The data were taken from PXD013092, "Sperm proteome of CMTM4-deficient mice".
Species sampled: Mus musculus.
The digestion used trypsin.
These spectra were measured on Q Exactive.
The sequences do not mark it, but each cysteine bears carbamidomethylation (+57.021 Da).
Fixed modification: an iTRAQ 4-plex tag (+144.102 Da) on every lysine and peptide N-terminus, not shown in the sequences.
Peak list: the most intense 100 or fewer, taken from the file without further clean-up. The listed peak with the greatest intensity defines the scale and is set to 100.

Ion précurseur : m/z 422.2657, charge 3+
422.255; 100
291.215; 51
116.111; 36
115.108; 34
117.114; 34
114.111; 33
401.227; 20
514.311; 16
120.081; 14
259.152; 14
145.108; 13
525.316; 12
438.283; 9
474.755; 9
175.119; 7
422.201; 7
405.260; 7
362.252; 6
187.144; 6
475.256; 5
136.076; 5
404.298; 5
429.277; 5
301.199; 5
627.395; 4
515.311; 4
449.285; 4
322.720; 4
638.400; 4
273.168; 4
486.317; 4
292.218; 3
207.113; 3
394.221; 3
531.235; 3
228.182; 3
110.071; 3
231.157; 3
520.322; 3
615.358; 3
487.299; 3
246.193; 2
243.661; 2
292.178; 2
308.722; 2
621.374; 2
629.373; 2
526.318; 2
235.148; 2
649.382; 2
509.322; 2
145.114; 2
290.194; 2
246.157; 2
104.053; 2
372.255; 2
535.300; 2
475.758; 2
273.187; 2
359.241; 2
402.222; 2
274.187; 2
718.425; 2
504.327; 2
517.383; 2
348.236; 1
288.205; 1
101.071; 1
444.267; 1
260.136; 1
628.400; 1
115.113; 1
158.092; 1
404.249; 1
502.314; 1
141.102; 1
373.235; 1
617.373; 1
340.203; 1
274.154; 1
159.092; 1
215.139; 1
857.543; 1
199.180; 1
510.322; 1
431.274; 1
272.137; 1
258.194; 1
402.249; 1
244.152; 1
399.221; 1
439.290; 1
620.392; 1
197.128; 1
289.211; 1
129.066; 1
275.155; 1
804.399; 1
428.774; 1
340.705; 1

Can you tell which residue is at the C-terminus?
K = lysine.

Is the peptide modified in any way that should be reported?
No, nothing to report.

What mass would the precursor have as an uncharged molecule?
1263.775 Da, i.e. (m/z − 1.00728) × 3.

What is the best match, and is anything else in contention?
QQILLSFK
Confidence in the match: 0.99

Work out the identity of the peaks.
immonium Q at 101.071, reporter at 114.111, reporter at 115.108, reporter at 115.113, reporter at 116.111, reporter at 117.114, immonium F at 120.081, whole tag at 145.108, b(1) at 273.168, y(1)-NH3 at 274.187, y(1) at 291.215, y(1) iso1 at 292.218, a(2) at 373.235, b(2) at 401.227, y(2) at 438.283, y(2) iso1 at 439.290, a(3) at 486.317, b(3) at 514.311, b(3) iso1 at 515.311, y(3) at 525.316, y(3) iso1 at 526.318, y(4)-H2O at 620.392, y(4)-NH3 at 621.374, b(4) at 627.395, b(4) iso1 at 628.400, y(4) at 638.400

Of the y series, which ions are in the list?
y1, y2, y3 and y4.